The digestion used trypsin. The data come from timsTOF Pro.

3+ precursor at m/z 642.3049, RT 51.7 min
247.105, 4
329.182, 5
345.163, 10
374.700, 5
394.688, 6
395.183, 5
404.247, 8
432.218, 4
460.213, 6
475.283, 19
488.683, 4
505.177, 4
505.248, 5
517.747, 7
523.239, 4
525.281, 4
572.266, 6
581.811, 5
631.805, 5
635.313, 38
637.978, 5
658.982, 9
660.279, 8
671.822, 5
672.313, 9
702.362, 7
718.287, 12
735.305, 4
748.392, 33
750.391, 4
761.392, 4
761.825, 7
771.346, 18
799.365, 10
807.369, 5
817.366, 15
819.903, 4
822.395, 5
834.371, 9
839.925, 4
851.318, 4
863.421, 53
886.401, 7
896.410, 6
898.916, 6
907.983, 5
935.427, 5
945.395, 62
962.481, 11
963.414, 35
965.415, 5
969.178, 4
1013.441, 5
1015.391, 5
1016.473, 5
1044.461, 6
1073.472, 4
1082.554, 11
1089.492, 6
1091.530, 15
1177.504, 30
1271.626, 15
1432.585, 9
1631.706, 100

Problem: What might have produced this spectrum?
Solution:
1. EYNDRGVEVDIC(+57.02)ALGSK 99%

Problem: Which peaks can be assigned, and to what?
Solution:
329.182  internal ALGS
374.700  y_7++
404.247  y_4
432.218  y_8++
475.283  y_5
635.313  y_6
660.279  b_5-H2O
702.362  y_13++
735.305  b_6
748.392  y_7
834.371  b_7
863.421  y_8
945.395  b_8-H2O
962.481  y_9
963.414  b_8
1044.461  b_9-H2O
1091.530  y_10
1177.504  b_10
1432.585  b_12-H2O

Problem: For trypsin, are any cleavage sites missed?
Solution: 1 skipped, after R5.